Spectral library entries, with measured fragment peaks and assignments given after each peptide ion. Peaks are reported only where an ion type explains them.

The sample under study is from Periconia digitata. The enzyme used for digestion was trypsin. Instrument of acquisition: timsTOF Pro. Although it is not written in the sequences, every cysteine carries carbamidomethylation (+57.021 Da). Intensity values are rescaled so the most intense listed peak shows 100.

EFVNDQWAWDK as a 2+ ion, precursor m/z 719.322
262.136 6 y2
448.220 8 y3
519.250 37 y4
587.257 8 b5-H2O
605.251 6 b5
705.331 38 y5
716.288 9 b6-NH3
902.351 11 b7-NH3
948.403 70 y7
990.430 20 b8
1062.470 73 y8
1161.531 100 y9
Conf.: 99%

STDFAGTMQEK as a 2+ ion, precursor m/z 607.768
286.104 6 b3-H2O
304.107 12 b3
404.208 6 y3
423.183 10 a4
435.184 2 internal TDFA
447.207 3 y8-H2O++
451.179 9 b4
505.213 3 y9-NH3++
535.244 6 y4
555.246 6 y10-H2O++
636.302 8 y5
676.296 5 y6-NH3
680.283 4 b7
693.318 97 y6
746.351 8 y7-H2O
764.359 100 y7
893.403 2 y8-H2O
911.421 48 y8
1008.437 5 y9-H2O
1026.452 55 y9
1109.485 3 y10-H2O
Conf.: 99%

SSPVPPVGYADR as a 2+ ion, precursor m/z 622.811
343.195 2 a4
371.190 4 b4
468.237 1 b5
581.261 4 y5
603.273 1 internal PVGYAD
680.333 1 y6
777.382 10 y7
874.436 100 y8
973.511 2 y9
1070.545 15 y10
Conf.: 99%

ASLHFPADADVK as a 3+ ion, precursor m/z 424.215
246.178 6 y2
251.148 4 internal LH
257.137 3 internal HF-CO
285.132 7 internal HF
320.168 6 internal SLH-H2O
338.180 15 internal SLH
361.204 2 y3
381.221 6 a4
398.215 3 internal LHF
409.213 7 b4
432.236 10 y4
470.183 18 internal PADAD
485.246 4 internal SLHF
500.245 2 y9++
513.237 5 b10++
528.292 17 a5
547.265 42 y5
556.282 34 b5
569.252 12 internal PADADV
591.297 4 y11-H2O++
618.304 34 y6
653.335 5 b6
697.346 7 y7-H2O
706.357 2 b7-H2O
715.357 100 y7
839.407 10 b8
844.431 3 y8-H2O
862.428 55 y8
999.480 6 y9
1112.584 10 y10
1199.615 31 y11
Conf.: 99%

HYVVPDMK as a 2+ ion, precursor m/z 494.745
213.084 4 internal PD
261.127 1 y2-NH3
273.132 26 a2
278.150 28 y2
301.127 34 b2
312.150 1 internal VPD
344.122 6 internal PDM
375.167 3 y3-H2O
382.182 20 b3-H2O
393.178 3 y3
400.192 29 b3
443.192 4 internal VPDM
471.267 11 a4
472.218 8 y4-H2O
481.244 4 b4-H2O
485.736 1 precursor-H2O++
490.227 100 y4
499.260 82 b4
571.282 3 y5-H2O
589.299 32 y5
596.313 1 b5
688.362 50 y6
693.329 7 b6-H2O
711.341 84 b6
814.384 4 a7
833.407 4 y7-H2O
842.380 13 b7
851.429 55 y7
988.480 58 precursor
Conf.: 99%

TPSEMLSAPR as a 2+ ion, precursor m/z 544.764
272.163 2 y5++
286.138 2 b3
343.206 5 y3
397.166 3 b4-H2O
430.238 19 y4
445.172 4 internal PSEM
631.308 3 a6
641.292 4 b6-H2O
659.303 9 b6
674.360 49 y6
728.328 1 b7-H2O
803.404 40 y7
872.420 14 y8-H2O
890.433 100 y8
987.493 74 y9
Conf.: 99%